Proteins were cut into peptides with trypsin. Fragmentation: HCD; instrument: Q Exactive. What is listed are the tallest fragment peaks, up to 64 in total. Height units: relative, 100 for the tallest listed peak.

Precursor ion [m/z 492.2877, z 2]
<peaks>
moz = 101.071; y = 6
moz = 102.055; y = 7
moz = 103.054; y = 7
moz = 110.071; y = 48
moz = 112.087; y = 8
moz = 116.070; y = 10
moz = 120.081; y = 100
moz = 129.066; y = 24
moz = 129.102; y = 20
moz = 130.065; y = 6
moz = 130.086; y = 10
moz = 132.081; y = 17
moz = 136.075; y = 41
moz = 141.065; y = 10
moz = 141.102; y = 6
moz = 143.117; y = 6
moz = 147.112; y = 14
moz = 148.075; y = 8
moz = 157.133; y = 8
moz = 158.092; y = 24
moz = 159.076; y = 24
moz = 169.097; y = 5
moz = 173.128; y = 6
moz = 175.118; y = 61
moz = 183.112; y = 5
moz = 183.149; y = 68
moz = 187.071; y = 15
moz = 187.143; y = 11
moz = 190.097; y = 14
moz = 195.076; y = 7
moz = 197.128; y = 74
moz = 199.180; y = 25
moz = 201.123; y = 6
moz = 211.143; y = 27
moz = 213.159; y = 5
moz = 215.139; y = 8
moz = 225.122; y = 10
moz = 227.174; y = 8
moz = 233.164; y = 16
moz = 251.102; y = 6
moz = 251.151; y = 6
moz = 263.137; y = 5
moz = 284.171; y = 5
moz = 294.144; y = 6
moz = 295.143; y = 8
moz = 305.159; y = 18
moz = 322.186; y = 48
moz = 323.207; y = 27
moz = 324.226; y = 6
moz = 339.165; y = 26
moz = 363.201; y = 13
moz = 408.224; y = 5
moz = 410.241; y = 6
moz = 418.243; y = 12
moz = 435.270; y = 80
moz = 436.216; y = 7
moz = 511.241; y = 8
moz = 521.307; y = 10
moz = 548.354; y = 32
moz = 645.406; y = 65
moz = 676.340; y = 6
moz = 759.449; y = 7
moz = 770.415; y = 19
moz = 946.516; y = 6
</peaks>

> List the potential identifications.
(pyro)-QINPILFR, 99%

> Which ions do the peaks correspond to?
ion	m/z
immonium Q	101.07
immonium R-17	112.09
immonium F	120.08
y1-17	158.09
y1	175.12
int. PI-28	183.15
a2	197.13
int. IL-28	199.18
int. PI	211.14
b2	225.12
int. IL	227.17
y2-17	305.16
y2	322.19
y5^2	323.21
int. PIL	324.23
b3	339.17
a4	408.22
y3-17	418.24
y3	435.27
b4	436.22
y4	548.35
y5	645.41
y6	759.45

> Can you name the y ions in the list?
y1, y2, y3, y4, y5 and y6.